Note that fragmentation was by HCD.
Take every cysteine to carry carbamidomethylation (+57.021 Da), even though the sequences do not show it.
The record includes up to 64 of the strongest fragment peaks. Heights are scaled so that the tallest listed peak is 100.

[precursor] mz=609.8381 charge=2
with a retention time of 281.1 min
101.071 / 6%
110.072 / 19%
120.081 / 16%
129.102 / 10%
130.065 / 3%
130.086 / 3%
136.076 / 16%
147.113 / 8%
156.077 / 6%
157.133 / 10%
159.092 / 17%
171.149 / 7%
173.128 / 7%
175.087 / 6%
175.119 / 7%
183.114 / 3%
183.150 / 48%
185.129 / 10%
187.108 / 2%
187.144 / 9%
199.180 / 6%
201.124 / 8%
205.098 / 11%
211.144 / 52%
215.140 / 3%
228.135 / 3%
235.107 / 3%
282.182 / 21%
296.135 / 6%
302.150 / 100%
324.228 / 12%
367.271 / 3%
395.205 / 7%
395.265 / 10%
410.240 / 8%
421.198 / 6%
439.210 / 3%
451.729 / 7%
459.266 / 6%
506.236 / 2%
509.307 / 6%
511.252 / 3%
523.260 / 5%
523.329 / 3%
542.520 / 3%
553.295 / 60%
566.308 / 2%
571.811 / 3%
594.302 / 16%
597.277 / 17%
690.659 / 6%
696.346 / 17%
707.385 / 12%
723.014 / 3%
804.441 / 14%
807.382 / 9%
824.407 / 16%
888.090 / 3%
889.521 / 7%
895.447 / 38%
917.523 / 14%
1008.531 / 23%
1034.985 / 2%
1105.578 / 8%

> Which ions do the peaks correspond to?
  302.150 y2+
  553.295 y10++
  211.144 b2+
  183.150 a2+
  895.447 y8+
  1008.531 y9+
  282.182 internal-PLA
  110.072 imm(H)
  696.346 y6+
  159.092 imm(W)
  597.277 y5+
  824.407 y7+
  917.523 b9+
  324.228 b3+
  205.098 y1+
  157.133 internal-LA-CO
  395.265 b4+
  185.129 internal-LA
  807.382 y7-NH3+
  1105.578 y10+
  410.240 internal-PLAQ
  889.521 a9+
  395.205 internal-VSAH
  509.307 internal-PLAQV
  459.266 b9++
  101.071 imm(Q)
  421.198 y3-H2O+
  296.135 internal-SAH
  367.271 a4+
  523.329 b5+
  439.210 y3+
  228.135 internal-QV
  187.108 internal-VS

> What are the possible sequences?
{"LPLAQVSAHPW": 0.99}